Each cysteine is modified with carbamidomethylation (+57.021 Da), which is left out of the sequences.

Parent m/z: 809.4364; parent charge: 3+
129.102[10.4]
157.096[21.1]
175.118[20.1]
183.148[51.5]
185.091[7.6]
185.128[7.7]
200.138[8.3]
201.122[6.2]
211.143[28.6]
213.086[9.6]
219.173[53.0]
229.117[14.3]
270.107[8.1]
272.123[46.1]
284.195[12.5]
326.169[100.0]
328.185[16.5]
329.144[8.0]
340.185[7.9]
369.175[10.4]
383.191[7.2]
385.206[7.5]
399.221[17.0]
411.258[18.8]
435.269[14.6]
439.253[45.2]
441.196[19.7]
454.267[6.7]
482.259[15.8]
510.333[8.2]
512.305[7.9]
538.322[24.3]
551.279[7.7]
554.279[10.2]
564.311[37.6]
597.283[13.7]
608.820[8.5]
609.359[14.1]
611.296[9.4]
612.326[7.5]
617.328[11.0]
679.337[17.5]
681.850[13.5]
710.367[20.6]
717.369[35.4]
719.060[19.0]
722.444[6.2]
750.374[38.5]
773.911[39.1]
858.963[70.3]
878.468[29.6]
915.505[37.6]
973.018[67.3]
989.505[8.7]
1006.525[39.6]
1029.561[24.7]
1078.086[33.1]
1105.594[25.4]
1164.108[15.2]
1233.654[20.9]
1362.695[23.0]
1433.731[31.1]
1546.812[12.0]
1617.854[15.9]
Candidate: VGDPLDLVALAEQVQKADEFIR (prob. 99%)
Modifications: none | Monoisotopic mass: 2425.2853 Da | Error: +0.9 ppm | Matched intensity: 90% | Cleavages seen: 20 of 21 | Organism: Mus musculus | Observed mass: 2425.287 Da
Fragment matches:
129.102[10.4] [a2]
157.096[21.1] [b2]
175.118[20.1] [y1]
183.148[51.5] [internal PL-28]
185.091[7.6] [internal DP-28]
185.128[7.7] [internal AL]
200.138[8.3] [internal KA]
201.122[6.2] [internal LD-28]
211.143[28.6] [internal PL]
213.086[9.6] [internal DP]
219.173[53.0] [unassigned]
229.117[14.3] [internal LD]
270.107[8.1] [internal GDP]
272.123[46.1] [b3]
284.195[12.5] [internal LVA]
326.169[100.0] [internal DPL]
328.185[16.5] [internal DLV]
329.144[8.0] [internal AEQ]
340.185[7.9] [unassigned]
369.175[10.4] [b4]
383.191[7.2] [internal GDPL]
385.206[7.5] [internal ALAE]
399.221[17.0] [internal DLVA]
411.258[18.8] [unassigned]
435.269[14.6] [y3]
439.253[45.2] [internal PLDL]
441.196[19.7] [internal DPLD]
454.267[6.7] [a5]
482.259[15.8] [b5]
510.333[8.2] [unassigned]
512.305[7.9] [unassigned]
538.322[24.3] [internal PLDLV]
551.279[7.7] [unassigned]
554.279[10.2] [unassigned]
564.311[37.6] [y4]
597.283[13.7] [b6]
608.820[8.5] [y10-17^2]
609.359[14.1] [internal PLDLVA]
611.296[9.4] [unassigned]
612.326[7.5] [unassigned]
617.328[11.0] [y10^2]
679.337[17.5] [y5]
681.850[13.5] [y11^2]
710.367[20.6] [b7]
717.369[35.4] [y12^2]
719.060[19.0] [y19^3]
722.444[6.2] [unassigned]
750.374[38.5] [y6]
773.911[39.1] [y13^2]
858.963[70.3] [y15^2]
878.468[29.6] [y7]
915.505[37.6] [y16^2]
973.018[67.3] [y17^2]
989.505[8.7] [y8-17]
1006.525[39.6] [y8]
1029.561[24.7] [y18^2]
1078.086[33.1] [y19^2]
1105.594[25.4] [y9]
1164.108[15.2] [y21^2]
1233.654[20.9] [y10]
1362.695[23.0] [y11]
1433.731[31.1] [y12]
1546.812[12.0] [y13]
1617.854[15.9] [y14]

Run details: Species: Mus musculus. Sample conditions: material: testis lysate; treatment: immunoprecipitation with anti-SMG7. Proteolysis was carried out with trypsin. MS instrument: LTQ Orbitrap Elite | fragmentation: HCD.